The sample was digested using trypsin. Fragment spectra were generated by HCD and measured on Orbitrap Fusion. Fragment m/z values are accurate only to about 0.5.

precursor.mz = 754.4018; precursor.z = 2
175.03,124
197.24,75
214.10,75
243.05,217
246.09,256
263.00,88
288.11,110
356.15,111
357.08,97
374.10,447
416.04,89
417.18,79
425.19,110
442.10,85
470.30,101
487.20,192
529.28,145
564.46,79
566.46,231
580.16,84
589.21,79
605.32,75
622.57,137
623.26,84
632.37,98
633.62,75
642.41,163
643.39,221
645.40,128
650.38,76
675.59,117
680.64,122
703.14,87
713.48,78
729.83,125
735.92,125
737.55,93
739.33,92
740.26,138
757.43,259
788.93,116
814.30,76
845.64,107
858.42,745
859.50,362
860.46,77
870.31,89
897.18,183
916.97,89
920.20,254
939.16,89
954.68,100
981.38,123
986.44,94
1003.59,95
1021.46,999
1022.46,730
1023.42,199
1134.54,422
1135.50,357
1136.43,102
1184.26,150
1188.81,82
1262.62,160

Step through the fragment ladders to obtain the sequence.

From precursor m/z 754.4018 and charge 2+, the neutral mass comes to 1506.789 Da.

y series from the C-terminal end, starting value H2O + H+ (19.018):
y1 175.03: +156.01 = R
y2 288.11: +113.08 = L/I
y4 529.28: +241.17 = a gap consistent with K/Q + L/I
y5 642.41: +113.13 = L/I
y6 757.43: +115.02 = D
y7 858.42: +100.99 = T
y8 1021.46: +163.04 = Y
y9 1134.54: +113.08 = L/I
y10 1262.62: +128.08 = K/Q
Gap between the last y ion and the whole peptide (MH+): 245.18 = a gap consistent with M + N

Reading the b ions from the N-terminus, with a proton (1.007) as the start:
b2 246.09: +245.08 = a gap consistent with M + N
b3 374.10: +128.01 = K/Q
b4 487.20: +113.10 = L/I
b5 650.38: +163.18 = Y

Combined: <245.08>(K/Q)LYTDL<241.17>LR. These steps give only the mass of each gap. Each L may be isoleucine.

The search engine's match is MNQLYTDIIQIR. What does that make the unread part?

- MN: calculated 245.083, observed 245.08
- IQ: calculated 241.143, observed 241.17
Total: 1506.786 Da calculated, 1506.789 Da from the precursor.

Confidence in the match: firm
Ions assigned: 175.03 is y1+, 246.09 is b2+, 288.11 is y2+, 356.15 is b3-H2O+, 374.10 is b3+, 487.20 is b4+, 529.28 is y4+, 642.41 is y5+, 650.38 is b5+, 757.43 is y6+, 858.42 is y7+, 859.50 is y7+ M+1, 1021.46 is y8+, 1022.46 is y8+ M+1, 1134.54 is y9+, 1135.50 is y9+ M+1, 1262.62 is y10+